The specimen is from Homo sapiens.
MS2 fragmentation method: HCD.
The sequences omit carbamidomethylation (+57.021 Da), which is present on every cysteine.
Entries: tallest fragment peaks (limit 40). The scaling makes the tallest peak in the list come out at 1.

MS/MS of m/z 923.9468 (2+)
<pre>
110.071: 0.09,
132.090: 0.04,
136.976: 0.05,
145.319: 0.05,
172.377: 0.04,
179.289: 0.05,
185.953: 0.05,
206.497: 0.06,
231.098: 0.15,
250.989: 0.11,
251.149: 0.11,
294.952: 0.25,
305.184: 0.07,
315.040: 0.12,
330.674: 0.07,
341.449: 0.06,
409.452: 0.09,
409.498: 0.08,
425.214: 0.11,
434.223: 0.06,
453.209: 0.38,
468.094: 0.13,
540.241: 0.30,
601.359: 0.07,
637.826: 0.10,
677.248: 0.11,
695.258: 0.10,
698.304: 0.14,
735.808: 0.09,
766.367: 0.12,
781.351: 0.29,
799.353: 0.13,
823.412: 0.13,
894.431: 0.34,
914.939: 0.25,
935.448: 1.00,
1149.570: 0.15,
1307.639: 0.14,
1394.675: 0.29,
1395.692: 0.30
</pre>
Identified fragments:
- 305.184: y3
- 434.223: y4
- 935.448: y8
- 1149.570: y10
- 1307.639: y12
- 1394.675: y13
- 766.367: y14^2
- 453.209: b4
- 540.241: b5
- 698.304: b7
- 799.353: b8
- 781.351: b8-H2O
- 894.431: b9-H2O
- 425.214: a4
- 914.939: precursor-H2O^2
- 251.149: internal LH
- 110.071: H immonium
Shortlist:
- SDLHSSATIPFQEEGTK (99%)
Modified residues: none
Precursor mass error: +2.5 ppm
Explained intensity: 64%
Protein: Connector enhancer of kinase suppressor of ras 3 (CNKSR3, Q6P9H4)
Residues: 509-525